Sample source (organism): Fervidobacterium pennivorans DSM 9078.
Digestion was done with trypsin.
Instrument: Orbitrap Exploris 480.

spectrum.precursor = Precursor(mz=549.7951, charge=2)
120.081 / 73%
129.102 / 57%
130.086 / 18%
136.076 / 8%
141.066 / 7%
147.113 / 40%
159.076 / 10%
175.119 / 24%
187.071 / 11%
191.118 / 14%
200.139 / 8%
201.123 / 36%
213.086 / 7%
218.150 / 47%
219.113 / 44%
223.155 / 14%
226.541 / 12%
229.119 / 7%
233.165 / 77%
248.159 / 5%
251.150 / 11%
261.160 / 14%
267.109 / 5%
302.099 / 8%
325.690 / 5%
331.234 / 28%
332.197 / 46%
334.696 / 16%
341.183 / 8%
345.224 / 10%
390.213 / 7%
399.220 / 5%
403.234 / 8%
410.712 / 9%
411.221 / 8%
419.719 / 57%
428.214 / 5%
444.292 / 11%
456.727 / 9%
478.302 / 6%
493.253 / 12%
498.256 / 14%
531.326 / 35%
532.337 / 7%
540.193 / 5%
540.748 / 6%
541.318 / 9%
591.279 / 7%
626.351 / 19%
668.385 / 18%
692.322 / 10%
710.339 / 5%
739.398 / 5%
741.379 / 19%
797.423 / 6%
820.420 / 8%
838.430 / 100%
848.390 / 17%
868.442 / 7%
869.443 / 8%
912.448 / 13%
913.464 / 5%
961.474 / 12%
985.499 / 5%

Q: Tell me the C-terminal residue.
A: That is lysine (K).

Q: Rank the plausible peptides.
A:
1. IFPDKSYTK - very strong

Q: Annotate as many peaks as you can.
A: 147.113 -> y1, 248.159 -> y2, 411.221 -> y3, 498.256 -> y4, 626.351 -> y5, 741.379 -> y6, 838.430 -> y7, 419.719 -> y7++, 985.499 -> y8, 493.253 -> y8++, 261.160 -> b2, 129.102 -> y1-H2O, 130.086 -> y1-NH3, 820.420 -> y7-H2O, 410.712 -> y7-H2O++, 233.165 -> a2, 213.086 -> int PD, 341.183 -> int PDK, 428.214 -> int PDKS, 591.279 -> int PDKSY, 692.322 -> int PDKSYT, 120.081 -> F immonium, 136.076 -> Y immonium

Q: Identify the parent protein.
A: Large ribosomal subunit protein uL16 (rplP, H9UD90), residues 68 to 76.

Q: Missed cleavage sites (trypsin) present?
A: The missed-cleavage count is 1, with no cut after K5.